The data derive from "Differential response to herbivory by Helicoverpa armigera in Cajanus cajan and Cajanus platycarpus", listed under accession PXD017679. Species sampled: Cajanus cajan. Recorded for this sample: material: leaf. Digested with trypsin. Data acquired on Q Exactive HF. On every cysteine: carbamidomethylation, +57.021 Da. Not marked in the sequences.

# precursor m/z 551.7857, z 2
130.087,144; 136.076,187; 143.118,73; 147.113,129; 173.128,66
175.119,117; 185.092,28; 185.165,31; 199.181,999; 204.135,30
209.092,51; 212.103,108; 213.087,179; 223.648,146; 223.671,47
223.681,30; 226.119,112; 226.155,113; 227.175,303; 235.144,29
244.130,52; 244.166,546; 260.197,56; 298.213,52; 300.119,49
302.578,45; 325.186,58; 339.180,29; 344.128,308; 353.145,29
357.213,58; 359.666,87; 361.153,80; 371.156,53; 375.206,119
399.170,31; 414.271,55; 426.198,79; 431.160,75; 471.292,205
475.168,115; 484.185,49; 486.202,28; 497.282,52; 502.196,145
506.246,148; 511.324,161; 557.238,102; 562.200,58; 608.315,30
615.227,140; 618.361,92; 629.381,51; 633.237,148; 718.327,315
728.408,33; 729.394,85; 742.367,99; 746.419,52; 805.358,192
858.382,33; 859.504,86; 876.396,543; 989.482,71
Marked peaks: y1-NH3 = 130.087 | y1 = 147.113 | int(SP) = 185.092 | a2 = 199.181 | int(PD) = 213.087 | y2-H2O = 226.155 | b2 = 227.175 | y2 = 244.166 | b3 = 298.213 | int(SPD) = 300.119 | int(PDM) = 344.128 | y6++ = 359.666 | int(ASPD) = 371.156 | y3 = 375.206 | int(SPDM) = 431.160 | int(PDMM) = 475.168 | y4 = 506.246 | y6 = 718.327 | y7 = 805.358 | y8-H2O = 858.382 | y8 = 876.396 | y9 = 989.482
Assignment: LIASPDMMPK [99%]
PTMs: none; Mass error: +0.6 ppm; Explained intensity: 59%; Backbone bonds with an ion: 8 of 9; Species: Cajanus cajan